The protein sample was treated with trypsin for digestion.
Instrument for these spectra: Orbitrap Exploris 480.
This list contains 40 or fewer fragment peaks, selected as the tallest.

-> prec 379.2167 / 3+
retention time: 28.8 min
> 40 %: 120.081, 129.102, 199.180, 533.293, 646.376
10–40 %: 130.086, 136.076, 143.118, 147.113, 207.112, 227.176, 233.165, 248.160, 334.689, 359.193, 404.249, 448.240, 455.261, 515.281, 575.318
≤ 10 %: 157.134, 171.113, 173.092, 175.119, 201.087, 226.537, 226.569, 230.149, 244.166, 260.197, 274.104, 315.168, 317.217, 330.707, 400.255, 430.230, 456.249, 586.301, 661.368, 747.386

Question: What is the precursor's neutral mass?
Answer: M = (m/z − 1.00728) × 3 = 1134.628 Da.

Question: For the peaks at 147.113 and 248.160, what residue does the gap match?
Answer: The step is 101.047; threonine (T) has residue mass 101.048 and matches it.

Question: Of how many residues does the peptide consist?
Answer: Residues: 10.

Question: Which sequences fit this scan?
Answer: {"FIKDAIAETK": 0.99}

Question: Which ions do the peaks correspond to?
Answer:
mz,ion
120.081,F immonium
129.102,y1-18
130.086,y1-17
147.113,y1
230.149,y2-18
233.165,a2
248.160,y2
315.168,KDA internal
359.193,y3-18
430.230,y4-18
448.240,y4
575.318,b5
747.386,y7

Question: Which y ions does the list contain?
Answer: y1, y2, y4 and y7.